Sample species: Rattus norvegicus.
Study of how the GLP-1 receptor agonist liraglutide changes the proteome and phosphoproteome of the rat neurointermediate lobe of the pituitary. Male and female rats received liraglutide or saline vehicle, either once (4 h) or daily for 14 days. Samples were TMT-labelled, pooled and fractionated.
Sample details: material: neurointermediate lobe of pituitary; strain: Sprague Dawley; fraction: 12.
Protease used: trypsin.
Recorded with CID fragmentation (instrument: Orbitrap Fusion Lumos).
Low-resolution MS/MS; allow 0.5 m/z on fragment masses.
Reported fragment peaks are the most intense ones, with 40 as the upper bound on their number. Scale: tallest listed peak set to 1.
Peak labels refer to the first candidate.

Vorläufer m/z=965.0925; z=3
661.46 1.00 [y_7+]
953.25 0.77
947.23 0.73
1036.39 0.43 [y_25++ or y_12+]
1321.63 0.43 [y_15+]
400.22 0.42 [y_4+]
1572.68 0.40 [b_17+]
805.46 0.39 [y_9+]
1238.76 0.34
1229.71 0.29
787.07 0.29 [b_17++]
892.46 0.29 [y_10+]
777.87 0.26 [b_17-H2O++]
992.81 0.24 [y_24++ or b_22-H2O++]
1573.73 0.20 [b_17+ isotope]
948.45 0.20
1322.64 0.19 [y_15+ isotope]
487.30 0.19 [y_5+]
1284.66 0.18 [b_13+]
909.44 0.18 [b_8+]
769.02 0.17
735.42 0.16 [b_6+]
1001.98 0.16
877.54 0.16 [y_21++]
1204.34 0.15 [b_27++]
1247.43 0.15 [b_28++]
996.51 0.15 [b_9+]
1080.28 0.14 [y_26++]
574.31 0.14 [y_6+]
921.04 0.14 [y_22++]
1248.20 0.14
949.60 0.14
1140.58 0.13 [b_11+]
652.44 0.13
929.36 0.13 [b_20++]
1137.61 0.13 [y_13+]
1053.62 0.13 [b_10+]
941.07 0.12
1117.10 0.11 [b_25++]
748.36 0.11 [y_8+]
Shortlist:
* (tmtpro)-GGGGN(deam)SSSSGSGSGSGSPSTGSSGSSSSPGAR [high]
Bonds covered: 16 of 31; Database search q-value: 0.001; Protein: Aspartate-beta-hydroxylase (Asph, A0ABK0M848); Taxon: Rattus norvegicus; Neutral mass: 2892.256 Da